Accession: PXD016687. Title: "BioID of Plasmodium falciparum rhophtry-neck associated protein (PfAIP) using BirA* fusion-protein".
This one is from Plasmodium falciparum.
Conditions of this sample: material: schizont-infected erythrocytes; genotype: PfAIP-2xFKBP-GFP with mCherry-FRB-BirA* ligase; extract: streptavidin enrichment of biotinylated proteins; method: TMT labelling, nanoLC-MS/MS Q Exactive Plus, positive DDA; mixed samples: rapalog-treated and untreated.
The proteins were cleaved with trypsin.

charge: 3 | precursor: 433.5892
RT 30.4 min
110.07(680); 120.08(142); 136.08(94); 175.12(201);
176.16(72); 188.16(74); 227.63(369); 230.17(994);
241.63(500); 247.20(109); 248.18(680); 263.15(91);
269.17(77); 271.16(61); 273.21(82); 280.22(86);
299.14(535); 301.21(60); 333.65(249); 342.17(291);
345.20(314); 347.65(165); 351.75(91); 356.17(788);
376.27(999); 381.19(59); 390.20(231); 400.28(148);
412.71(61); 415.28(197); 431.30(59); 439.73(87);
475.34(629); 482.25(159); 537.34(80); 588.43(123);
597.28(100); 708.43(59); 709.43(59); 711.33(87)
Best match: (+229.16)-N(+0.98)HDNLVK(+229.16) (low, 50%) / (+229.16)-N(+0.98)HDNIVK(+229.16) (low, 50%)
I/L variants: identical fragment masses.
Precursor neutral mass: 1297.746 Da
Assignments, assuming the first: H immonium (110.07), cleaved tag (230.17), b2²⁺ (241.63), b3²⁺ (299.14), b1 (345.20), b4-NH3²⁺ (347.65), b4²⁺ (356.17), y1 (376.27), b5²⁺ (412.71), y2 (475.34), b2 (482.25), y3 (588.43), b3 (597.28), b4 (711.33)